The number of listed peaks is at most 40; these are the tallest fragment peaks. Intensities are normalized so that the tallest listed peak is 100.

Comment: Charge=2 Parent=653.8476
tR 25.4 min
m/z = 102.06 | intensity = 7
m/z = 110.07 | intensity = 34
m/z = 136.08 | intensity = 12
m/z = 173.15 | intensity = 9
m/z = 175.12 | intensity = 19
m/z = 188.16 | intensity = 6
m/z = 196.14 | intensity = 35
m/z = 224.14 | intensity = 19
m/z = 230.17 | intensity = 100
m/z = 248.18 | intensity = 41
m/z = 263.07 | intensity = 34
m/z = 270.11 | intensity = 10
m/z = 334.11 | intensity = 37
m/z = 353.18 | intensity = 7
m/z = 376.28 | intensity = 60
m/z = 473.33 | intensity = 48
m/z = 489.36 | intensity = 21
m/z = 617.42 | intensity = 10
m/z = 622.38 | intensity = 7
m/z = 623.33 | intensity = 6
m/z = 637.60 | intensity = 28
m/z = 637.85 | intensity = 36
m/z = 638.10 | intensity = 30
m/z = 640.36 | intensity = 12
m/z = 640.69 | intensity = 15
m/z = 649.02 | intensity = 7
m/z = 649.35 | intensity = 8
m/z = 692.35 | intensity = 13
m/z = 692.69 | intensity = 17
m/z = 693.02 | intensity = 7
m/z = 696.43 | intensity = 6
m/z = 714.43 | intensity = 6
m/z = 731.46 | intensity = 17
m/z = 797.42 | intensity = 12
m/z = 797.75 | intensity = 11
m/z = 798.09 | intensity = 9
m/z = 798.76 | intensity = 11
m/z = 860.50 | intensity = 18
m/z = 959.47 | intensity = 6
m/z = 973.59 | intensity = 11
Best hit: M(+15.99)DALENQLK(+229.16)
Probability: 99%
Mods: oxidation on M1 and a TMT 6/10/11-plex tag on K9
Chemical formula: C52[13C]4H96N13[15N]O19S
Mass error: +0.4 ppm
Explained intensity: 41%
Bonds covered: 7 of 8
From protein: Tropomyosin (A4URH3)
Residues: 141-149
Observed mass: 1305.681 Da
Marked peaks:
230.17 intact tag
376.28 y1+
334.11 b3+
263.07 b2+
489.36 y2+
860.50 y5+
731.46 y4+
973.59 y6+
617.42 y3+
270.11 b3-CH4SO+
102.06 Imm-E
714.43 y4-NH3+

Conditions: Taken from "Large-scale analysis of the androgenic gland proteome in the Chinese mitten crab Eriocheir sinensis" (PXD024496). Species of origin: Eriocheir sinensis. Recorded for this sample: material: androgenic gland. Digestion was done with trypsin. The spectra come from Q Exactive HF, and fragmentation was by HCD.